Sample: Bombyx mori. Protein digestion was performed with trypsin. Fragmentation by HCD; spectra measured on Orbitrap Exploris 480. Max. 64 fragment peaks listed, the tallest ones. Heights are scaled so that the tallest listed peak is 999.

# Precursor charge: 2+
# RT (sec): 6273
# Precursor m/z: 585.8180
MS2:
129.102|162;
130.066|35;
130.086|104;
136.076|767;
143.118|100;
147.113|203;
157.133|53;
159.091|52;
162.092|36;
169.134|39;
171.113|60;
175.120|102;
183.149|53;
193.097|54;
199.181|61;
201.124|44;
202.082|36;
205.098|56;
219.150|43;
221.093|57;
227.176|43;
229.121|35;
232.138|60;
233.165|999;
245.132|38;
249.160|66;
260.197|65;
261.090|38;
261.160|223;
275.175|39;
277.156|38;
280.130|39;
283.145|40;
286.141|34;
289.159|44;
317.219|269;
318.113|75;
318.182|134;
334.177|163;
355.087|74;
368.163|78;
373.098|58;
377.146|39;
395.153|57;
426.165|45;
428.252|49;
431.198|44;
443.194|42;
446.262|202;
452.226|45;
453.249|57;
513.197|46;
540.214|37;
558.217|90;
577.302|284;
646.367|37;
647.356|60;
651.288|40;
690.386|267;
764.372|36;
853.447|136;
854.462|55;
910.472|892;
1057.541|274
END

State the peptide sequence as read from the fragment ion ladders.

The 2+ precursor ion, m/z 585.8180, has neutral mass 1169.621 Da.

The y-ion series, read from the C-terminus, with a start of 19.018 (water plus a proton):
y1 147.113: +128.095 = K
y2 260.197: +113.084 = L/I
y3 317.219: +57.022 = G
y4 446.262: +129.043 = E
y5 577.302: +131.040 = M
y6 690.386: +113.084 = L/I
y7 853.447: +163.061 = Y
y8 910.472: +57.025 = G
y9 1057.541: +147.069 = F
The gap from the last y ion to the whole peptide (MH+) is 113.09, which corresponds to L/I

Reading the b ions from the N-terminus, with a proton (1.007) as the start:
b2 261.160: +260.153 = a gap, perhaps F + L/I
b3 318.182: +57.022 = G

Answer: the peptide is LFGYLMEGLK, with calculated mass 1169.615 Da. Caveat: nothing in these steps tells L from I.

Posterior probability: 99%
Fragment ions: y1-H2O = 129.102; y1-NH3 = 130.086; imm(Y) = 136.076; int. GL-CO = 143.118; y1 = 147.113; int. GL = 171.113; int. GY-CO = 193.097; int. FG = 205.098; int. GY = 221.093; a2 = 233.165; int. LM = 245.132; int. YL-CO = 249.160; y2 = 260.197; int. ME = 261.090; b2 = 261.160; int. YL = 277.156; y5(2+) = 289.159; y3 = 317.219; int. MEG = 318.113; b3 = 318.182; int. GYL = 334.177; int. FGY = 368.163; y4-H2O = 428.252; int. LMEG = 431.198; y4 = 446.262; y5 = 577.302; y6 = 690.386; y7 = 853.447; y8 = 910.472; y9 = 1057.541